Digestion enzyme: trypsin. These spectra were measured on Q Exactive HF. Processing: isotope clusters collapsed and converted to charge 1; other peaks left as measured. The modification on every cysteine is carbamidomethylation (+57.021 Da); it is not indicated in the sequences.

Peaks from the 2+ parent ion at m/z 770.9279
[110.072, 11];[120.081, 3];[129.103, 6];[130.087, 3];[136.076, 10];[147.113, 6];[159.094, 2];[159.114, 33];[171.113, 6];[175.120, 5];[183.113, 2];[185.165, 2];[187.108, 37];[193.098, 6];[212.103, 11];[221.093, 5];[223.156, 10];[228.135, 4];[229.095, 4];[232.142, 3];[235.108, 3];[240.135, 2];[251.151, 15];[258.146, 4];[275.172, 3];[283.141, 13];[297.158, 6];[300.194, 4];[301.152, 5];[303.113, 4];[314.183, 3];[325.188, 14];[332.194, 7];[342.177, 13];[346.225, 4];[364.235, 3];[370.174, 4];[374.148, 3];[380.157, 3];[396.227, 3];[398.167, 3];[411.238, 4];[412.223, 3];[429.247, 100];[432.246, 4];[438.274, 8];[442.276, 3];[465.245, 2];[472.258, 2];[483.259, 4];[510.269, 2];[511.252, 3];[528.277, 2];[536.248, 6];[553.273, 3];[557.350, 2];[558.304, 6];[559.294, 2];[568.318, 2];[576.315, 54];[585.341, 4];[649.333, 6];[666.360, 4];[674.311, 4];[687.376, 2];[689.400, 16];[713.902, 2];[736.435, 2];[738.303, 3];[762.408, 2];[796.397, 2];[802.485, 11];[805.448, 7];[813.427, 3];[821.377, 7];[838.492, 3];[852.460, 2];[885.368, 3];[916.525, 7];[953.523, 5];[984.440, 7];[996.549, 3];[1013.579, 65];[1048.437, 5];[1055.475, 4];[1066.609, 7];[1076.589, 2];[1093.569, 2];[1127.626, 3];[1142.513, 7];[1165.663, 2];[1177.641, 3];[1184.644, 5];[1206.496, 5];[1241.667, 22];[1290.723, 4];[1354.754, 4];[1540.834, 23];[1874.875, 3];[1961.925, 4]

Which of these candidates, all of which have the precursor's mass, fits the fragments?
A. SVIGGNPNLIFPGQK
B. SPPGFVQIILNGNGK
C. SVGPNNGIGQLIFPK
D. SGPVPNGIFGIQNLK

SVIGGNPNLIFPGQK, listed as A. b and y ions matched in the spectrum: 17 for A, 1 for B, 5 for C and 1 for D.

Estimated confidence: near certain
Matched peaks:
imm. F	120.081
y1-H2O	129.103
y1-NH3	130.087
y1	147.113
a2	159.114
int. IG	171.113
b2	187.108
int. NP	212.103
int. NL	228.135
int. GGN	229.095
y2-NH3	258.146
y2	275.172
int. PGQ	283.141
b3	300.194
y3-H2O	314.183
int. PNL	325.188
y3	332.194
int. IGGN	342.177
b5-H2O	396.227
y4-H2O	411.238
y4-NH3	412.223
y4	429.247
int. PNLI	438.274
b6-H2O	510.269
b6-NH3	511.252
b6	528.277
y5-NH3	559.294
y5	576.315
int. PNLIF	585.341
y6	689.400
y7	802.485
b9	852.460
y8	916.525
y9-NH3	996.549
y9	1013.579
y10	1127.626
y11	1184.644
y12	1241.667
y13	1354.754